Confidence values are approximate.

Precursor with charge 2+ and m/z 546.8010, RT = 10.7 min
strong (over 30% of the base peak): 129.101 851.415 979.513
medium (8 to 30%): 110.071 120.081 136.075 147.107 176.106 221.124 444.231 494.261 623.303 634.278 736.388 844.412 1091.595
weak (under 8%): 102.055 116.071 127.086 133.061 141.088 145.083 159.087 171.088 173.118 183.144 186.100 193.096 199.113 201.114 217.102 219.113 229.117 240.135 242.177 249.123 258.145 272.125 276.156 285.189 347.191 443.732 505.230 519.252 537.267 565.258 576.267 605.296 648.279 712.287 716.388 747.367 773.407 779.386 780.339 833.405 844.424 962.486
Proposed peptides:
1. LKDIEFAEK | 99%
Theoretical neutral mass: 1091.5863 Da
Explained intensity: 57%
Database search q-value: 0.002
Precursor neutral mass: 1091.587 Da
Residues the ladder does not order: E8-K9
Labelled peaks: 102.055 immonium E | 120.081 immonium F | 129.101 y1-H2O | 258.145 y2-H2O | 276.156 y2 | 347.191 y3 | 494.261 y4 | 505.230 DIEF internal | 605.296 y5-H2O | 623.303 y5 | 736.388 y6 | 833.405 y7-H2O | 851.415 y7 | 962.486 y8-NH3 | 979.513 y8

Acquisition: Enzyme used for proteolysis: trypsin.